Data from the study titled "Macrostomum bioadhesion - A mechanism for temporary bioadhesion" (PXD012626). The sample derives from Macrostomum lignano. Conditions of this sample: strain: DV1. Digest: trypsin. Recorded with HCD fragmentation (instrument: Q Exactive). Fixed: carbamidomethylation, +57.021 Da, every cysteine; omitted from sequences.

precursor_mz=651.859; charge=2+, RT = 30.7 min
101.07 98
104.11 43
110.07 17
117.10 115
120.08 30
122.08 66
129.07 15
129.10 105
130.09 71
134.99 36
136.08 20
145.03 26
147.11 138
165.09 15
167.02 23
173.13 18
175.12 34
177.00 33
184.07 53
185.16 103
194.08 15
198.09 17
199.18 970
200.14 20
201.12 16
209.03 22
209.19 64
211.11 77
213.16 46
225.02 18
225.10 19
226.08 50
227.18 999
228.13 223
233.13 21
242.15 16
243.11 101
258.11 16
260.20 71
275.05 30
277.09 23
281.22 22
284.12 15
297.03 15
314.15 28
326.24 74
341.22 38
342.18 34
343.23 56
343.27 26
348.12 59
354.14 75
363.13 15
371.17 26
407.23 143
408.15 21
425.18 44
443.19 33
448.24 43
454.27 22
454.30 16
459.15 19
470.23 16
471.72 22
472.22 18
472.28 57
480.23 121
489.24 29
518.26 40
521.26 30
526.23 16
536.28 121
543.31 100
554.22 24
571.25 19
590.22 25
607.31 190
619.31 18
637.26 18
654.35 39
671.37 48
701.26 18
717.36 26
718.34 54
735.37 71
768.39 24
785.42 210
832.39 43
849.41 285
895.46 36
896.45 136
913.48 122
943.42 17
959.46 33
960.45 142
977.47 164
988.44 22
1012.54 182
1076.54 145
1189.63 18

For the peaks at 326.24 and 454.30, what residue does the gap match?
The spacing comes out at 128.06. That corresponds to glutamine (Q), residue mass 128.06.

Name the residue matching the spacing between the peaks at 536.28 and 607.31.
Gap: 71.03 | Match: alanine (A) | Residue mass: 71.04

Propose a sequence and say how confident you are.
LLVQNQAEM(ox)IK
ID confidence: 99%

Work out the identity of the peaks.
y1 +K 147.11 | y2 +I 260.20 | y3 +M(ox) 407.23 | y4 +E 536.28 | y5 +A 607.31 | y6 +Q 735.37 | y7 +N 849.41 | y8 +Q 977.47 | y8++ 489.24 | y9 +V 1076.54 | y10 +L 1189.63 | b2 +LL 227.18 | b3 +V 326.24 | b4 +Q 454.30 | y1-H2O 129.10 | y1-NH3 130.09 | y3-CH4SO 343.23 | y4-CH4SO 472.28 | y4-H2O 518.26 | y5-CH4SO 543.31 | y6-CH4SO 671.37 | y6-H2O 717.36 | y6-NH3 718.34 | y7-CH4SO 785.42 | y7-NH3 832.39 | y8-CH4SO 913.48 | y8-H2O 959.46 | y8-NH3 960.45 | y8-H2O++ 480.23 | y9-CH4SO 1012.54 | a2 199.18 | LV-CO internal 185.16 | VQ-CO internal 200.14 | LV internal 213.16 | VQ internal 228.13 | QN internal 243.11 | EM(ox) internal 277.09 | NQA internal 314.15 | LVQ internal 341.22 | VQN internal 342.18 | AEM(ox) internal 348.12 | QNQ internal 371.17 | NQAE internal 443.19 | VQNQ internal 470.23 | Q immonium 101.07